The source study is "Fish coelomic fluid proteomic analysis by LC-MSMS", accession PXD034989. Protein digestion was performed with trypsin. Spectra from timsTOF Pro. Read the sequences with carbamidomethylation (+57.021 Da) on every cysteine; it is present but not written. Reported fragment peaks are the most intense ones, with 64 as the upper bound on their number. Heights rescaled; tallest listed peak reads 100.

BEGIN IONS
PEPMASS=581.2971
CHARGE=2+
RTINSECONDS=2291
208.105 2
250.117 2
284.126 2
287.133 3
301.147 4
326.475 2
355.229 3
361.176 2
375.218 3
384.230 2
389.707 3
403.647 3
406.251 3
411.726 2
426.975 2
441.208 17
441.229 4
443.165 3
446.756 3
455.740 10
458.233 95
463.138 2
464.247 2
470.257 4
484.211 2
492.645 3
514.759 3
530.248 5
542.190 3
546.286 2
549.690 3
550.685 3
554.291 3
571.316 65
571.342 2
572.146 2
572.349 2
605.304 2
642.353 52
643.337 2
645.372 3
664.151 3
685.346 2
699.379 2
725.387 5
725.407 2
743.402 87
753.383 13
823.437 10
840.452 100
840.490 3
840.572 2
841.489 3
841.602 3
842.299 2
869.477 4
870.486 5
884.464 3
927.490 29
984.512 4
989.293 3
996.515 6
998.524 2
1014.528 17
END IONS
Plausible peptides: {"FSSPTALPGER": "99%"}
Molecular formula: C51H80N14O17
Calculated monoisotopic mass: 1160.5826 Da
Precursor mass error: -2.5 ppm
Cleavages seen: 8 of 10
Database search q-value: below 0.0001
Measured neutral mass: 1160.580 Da
Residues the ladder does not order: G9-R11
Peaks accounted for: 287.133 [y2-NH3]; 361.176 [y3]; 411.726 [y8-H2O++]; 441.208 [y4-NH3]; 455.740 [y9-NH3++]; 458.233 [y4]; 464.247 [y9++]; 554.291 [y5-NH3]; 571.316 [y5]; 642.353 [y6]; 725.387 [y7-H2O]; 743.402 [y7]; 823.437 [y8-NH3]; 840.452 [y8]; 927.490 [y9]; 996.515 [y10-H2O]; 1014.528 [y10]